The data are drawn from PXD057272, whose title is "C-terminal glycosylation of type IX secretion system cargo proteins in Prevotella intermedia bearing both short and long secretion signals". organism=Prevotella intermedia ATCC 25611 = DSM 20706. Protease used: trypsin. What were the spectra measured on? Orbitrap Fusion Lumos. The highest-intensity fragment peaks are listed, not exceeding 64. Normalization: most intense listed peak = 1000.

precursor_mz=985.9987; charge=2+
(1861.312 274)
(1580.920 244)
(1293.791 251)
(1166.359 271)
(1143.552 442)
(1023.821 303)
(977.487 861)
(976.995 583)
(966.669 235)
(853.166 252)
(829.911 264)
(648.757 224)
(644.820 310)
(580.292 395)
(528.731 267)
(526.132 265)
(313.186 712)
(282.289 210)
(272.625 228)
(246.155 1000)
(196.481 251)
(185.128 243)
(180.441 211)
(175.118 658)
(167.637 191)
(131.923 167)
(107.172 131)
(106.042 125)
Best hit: ALQIQEEGTENRINEAR
Match confidence: 90%
Modified residues: none
Calculated monoisotopic mass: 1969.9817 Da
Error: +0.6 ppm
Intensity explained: 53%
Assignments: 246.16 (y2), 977.49 (prec-NH3^2), 313.19 (b3), 175.12 (y1), 977.00 (prec-H2O^2), 580.29 (y10^2), 644.82 (y11^2), 829.91 (y14^2), 185.13 (b2)